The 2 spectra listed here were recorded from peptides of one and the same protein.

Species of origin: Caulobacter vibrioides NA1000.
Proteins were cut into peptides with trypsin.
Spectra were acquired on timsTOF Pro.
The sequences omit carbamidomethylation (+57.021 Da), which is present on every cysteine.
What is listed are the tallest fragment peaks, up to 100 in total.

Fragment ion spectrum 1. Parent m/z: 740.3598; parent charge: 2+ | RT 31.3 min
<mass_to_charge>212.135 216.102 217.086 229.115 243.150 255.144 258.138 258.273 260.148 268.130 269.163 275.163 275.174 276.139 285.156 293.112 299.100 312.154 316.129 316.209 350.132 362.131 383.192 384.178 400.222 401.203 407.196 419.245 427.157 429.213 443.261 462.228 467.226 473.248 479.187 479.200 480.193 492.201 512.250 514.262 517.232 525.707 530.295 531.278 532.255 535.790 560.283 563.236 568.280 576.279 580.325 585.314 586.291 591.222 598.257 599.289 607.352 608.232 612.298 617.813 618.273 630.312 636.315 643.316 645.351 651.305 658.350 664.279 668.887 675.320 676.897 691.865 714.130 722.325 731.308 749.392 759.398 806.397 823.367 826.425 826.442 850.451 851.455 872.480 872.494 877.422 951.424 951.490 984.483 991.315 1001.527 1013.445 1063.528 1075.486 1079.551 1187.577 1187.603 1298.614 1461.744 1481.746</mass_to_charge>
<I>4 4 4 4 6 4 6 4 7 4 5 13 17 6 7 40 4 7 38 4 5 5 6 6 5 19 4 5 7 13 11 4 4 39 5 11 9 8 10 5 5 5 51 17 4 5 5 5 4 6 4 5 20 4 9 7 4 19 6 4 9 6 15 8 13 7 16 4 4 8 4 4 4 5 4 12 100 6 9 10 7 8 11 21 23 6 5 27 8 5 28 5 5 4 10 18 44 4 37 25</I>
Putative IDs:
1. YEWELTQSPAGAK - 0.99
Peak identities:
275.174	y3
293.112	b2
429.213	WEL internal
443.261	y5
479.187	b3
530.295	y6
608.232	b4
658.350	y7
759.398	y8
872.480	y9
1001.527	y10
1187.603	y11

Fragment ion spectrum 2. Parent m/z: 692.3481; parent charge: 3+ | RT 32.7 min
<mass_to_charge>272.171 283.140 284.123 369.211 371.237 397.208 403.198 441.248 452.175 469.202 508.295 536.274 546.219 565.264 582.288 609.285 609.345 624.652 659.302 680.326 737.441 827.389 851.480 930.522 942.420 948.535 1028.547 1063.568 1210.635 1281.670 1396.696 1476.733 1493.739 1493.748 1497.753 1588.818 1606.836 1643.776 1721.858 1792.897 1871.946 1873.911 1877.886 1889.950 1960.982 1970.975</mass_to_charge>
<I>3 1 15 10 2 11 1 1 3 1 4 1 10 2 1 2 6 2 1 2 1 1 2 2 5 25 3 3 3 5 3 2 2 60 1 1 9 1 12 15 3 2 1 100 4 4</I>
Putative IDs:
1. NAPADIPDAFDPNKTHVPR - 0.99
Peak identities:
272.171	y2
283.140	b3
284.123	PAD internal
371.237	y3
397.208	PADI internal
441.248	PNKT internal
452.175	b5-NH3
469.202	b5
508.295	y4
546.219	PDAFD internal
565.264	b6-NH3
582.288	b6
609.285	PADIPD internal
609.345	y5
737.441	y6
851.480	y7
930.522	y8-H2O
948.535	y8
1063.568	y9
1210.635	y10
1281.670	y11
1396.696	y12
1476.733	y13-NH3
1493.748	y13
1588.818	y14-H2O
1606.836	y14
1721.858	y15
1792.897	y16
1871.946	y17-H2O
1889.950	y17
1960.982	y18

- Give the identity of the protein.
  Catalase-peroxidase (katG, O31066).

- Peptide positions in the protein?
  YEWELTQSPAGAK (327-339), NAPADIPDAFDPNKTHVPR (345-363).

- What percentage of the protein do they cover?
  32 of its 727 residues (4%).